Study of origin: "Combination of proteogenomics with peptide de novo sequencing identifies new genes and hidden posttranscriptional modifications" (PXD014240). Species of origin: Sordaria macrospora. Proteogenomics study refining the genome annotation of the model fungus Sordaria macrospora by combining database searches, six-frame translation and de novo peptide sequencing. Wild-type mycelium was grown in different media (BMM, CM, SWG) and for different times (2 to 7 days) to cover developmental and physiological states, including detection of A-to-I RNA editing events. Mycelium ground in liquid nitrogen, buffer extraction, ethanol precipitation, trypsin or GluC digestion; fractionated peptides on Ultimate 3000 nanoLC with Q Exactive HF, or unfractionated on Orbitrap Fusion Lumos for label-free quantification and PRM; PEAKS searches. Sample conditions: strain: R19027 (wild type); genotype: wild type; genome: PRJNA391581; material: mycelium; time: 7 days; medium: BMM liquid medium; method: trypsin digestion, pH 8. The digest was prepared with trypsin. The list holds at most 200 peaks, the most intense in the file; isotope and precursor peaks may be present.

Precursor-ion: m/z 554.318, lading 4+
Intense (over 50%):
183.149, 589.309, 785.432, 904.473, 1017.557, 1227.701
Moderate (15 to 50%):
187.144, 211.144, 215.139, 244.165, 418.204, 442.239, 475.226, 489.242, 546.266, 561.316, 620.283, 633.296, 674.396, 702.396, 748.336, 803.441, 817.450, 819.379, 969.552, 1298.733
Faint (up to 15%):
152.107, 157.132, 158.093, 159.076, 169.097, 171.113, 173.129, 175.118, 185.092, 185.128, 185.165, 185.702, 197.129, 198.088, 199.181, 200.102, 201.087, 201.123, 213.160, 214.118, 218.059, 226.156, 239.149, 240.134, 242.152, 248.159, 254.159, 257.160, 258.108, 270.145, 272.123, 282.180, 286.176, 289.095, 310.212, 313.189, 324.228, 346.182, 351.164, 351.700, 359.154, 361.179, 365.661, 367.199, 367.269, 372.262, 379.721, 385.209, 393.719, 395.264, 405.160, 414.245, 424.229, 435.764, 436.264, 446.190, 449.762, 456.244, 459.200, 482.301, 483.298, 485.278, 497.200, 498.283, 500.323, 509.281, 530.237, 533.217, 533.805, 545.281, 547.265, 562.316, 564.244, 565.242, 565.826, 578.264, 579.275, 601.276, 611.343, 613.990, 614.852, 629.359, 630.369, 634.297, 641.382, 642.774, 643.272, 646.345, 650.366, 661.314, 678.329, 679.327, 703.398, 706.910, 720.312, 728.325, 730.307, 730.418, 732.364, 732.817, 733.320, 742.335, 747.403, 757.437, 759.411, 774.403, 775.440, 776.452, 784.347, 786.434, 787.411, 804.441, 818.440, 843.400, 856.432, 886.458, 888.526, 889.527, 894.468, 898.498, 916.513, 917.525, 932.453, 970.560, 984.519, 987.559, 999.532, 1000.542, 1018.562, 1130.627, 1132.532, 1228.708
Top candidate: RPSTFLTLAPIISSTEQKPK
Match probability: 0.99
Modified residues: none; Monoisotopic mass: 2213.2420 Da; Matched intensity: 70%; Bond coverage: 16 of 19; From protein: Uncharacterized protein (SMACR_04977, A0A8S8ZDE1); Position in protein: 19-38
Peaks accounted for: 157.13 int. LA-CO; 169.10 int. AP; 173.13 int. IS-CO; 183.15 int. PI-CO; 185.09 int. PS; 185.13 int. LA; 187.14 int. LT-CO; 197.13 int. LT-H2O; 201.12 int. IS; 211.14 int. PI; 215.14 int. LT; 226.16 y(2)-H2O; 242.15 y(4)-NH3++; 244.17 y(2); 254.16 b(2); 257.16 int. QK; 258.11 int. EQ; 282.18 int. LAP; 286.18 int. TLA; 324.23 int. PII; 351.70 b(6)++; 359.15 int. TEQ; 372.26 y(3); 395.26 int. LAPI; 405.16 int. SSTE; 414.25 a(4); 424.23 b(4)-H2O; 442.24 b(4); 446.19 int. STEQ; 449.76 b(8)-H2O++; 485.28 b(9)-H2O++; 500.32 y(4); 509.28 y(9)++; 533.81 b(10)-H2O++; 561.32 a(5); 562.32 a(5) M+1; 565.83 y(10)++; 589.31 b(5); 611.34 y(5)-H2O; 629.36 y(5); 674.40 a(6); 702.40 b(6); 703.40 b(6) M+1; 730.42 y(6); 785.43 b(7)-H2O; 786.43 b(7)-H2O M+1; 803.44 b(7); 804.44 b(7) M+1; 817.45 y(7); 886.46 y(8)-H2O; 888.53 a(8); 889.53 a(8) M+1; 898.50 b(8)-H2O; 904.47 y(8); 916.51 b(8); 969.55 b(9)-H2O; 970.56 b(9)-H2O M+1; 987.56 b(9); 999.53 y(9)-H2O; 1000.54 y(9)-H2O M+1; 1017.56 y(9); 1018.56 y(9) M+1; 1130.63 y(10); 1227.70 y(11); 1228.71 y(11) M+1; 1298.73 y(12)
Likely co-fragmented peptide: GC(+57.02)AVAAAELAQMAGADR, 3+, precursor 554.60. Ions: 175.12 y(1); 218.06 b(2); 289.10 b(3); 418.20 y(4); 459.20 b(5); 489.24 y(5); 530.24 b(6); 601.28 b(7); 620.28 y(6); 748.34 y(7); 819.38 y(8); 843.40 b(9)